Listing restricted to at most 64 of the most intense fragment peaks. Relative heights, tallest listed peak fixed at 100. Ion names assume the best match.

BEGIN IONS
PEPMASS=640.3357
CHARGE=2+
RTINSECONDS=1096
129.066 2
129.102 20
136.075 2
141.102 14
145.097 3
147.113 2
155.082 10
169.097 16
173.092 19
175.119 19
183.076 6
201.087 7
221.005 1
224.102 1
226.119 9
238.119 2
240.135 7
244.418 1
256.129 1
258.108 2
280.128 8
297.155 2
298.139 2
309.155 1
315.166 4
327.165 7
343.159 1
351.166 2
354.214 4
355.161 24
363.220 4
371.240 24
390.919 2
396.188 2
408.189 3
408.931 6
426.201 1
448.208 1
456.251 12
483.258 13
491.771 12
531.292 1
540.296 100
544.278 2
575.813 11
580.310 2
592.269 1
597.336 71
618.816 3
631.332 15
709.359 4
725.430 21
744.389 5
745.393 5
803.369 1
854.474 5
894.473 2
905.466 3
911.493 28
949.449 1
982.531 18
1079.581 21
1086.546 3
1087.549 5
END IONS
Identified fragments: y1 = 175.119 | y3 = 371.240 | y5 = 597.336 | y6 = 725.430 | y6^2 = 363.220 | y7 = 854.474 | y8 = 911.493 | y8^2 = 456.251 | y9 = 982.531 | y9^2 = 491.771 | y10 = 1079.581 | y10^2 = 540.296 | y11^2 = 575.813 | b2 = 201.087 | b3 = 298.139 | b5 = 426.201 | y3-NH3 = 354.214 | y4-NH3 = 483.258 | y5-NH3 = 580.310 | y8-NH3 = 894.473 | y10-H2O^2 = 531.292 | b2-H2O = 183.076 | b3-H2O = 280.128 | b4-H2O = 351.166 | b5-H2O = 408.189 | b11-H2O = 1087.549 | b11-H2O^2 = 544.278 | a2 = 173.092 | p-H2O^2 = 631.332 | internal AG = 129.066 | internal AP-CO = 141.102 | internal AP = 169.097 | internal PAG = 226.119 | internal APA = 240.135 | internal AGE = 258.108 | internal APAG = 297.155 | internal GEK = 315.166 | internal PAGE = 355.161
Best hit: EAPAGEKPEPVR, very high
Precursor mass error: +0.0 ppm
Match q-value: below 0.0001
Observed mass: 1278.657 Da
Stretches of unproven order: P8-E9, P10-V11

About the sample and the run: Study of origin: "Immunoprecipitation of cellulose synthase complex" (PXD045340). Material from Arabidopsis thaliana was analysed. Conditions of this sample: material: seedlings; genotype: expressing LTi6b-GFP; treatment: control bait LTi6b-GFP; time: 10 days old; extract: GFP-Trap immunoprecipitation, on-bead trypsin digest. Protease for the digest: trypsin. Acquisition details: instrument Q Exactive, fragmentation HCD.